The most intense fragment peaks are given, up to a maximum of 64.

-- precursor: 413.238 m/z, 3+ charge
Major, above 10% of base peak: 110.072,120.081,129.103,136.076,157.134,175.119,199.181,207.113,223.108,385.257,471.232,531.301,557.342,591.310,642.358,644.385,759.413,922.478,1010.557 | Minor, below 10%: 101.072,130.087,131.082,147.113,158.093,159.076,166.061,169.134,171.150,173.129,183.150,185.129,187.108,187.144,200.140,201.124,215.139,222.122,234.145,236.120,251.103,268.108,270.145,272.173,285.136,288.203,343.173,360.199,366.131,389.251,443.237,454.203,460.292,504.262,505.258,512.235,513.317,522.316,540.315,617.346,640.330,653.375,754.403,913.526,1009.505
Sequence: RGEQPLPATLR (99%)
Modifications: none
Elemental formula: C53H92N18O16
Share of listed intensity explained: 37%
Backbone bonds with an ion: 7 of 10
Source protein: Methyltransferase (Tb07.15M23.210, Q57Y67)
Order not fixed by the main ion series: R1-E3, P5-L6
Annotated peaks: 101.07: imm(Q); 158.09: y1-NH3; 175.12: y1; 236.12: b4^2; 270.15: internal PAT; 288.20: y2; 343.17: b3; 389.25: y3; 443.24: a4; 454.20: b4-NH3; 460.29: y4; 471.23: b4; 540.32: y5-NH3; 557.34: y5

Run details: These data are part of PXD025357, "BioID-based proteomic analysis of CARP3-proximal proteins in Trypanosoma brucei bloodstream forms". Organism of origin: Trypanosoma brucei. Recorded for this sample: material: cells; time: bloodstream form. Proteolytic enzyme: trypsin. Spectrometer: Q Exactive. Multiply charged fragments may be listed at their singly charged m/z, since the data were charge-deconvoluted.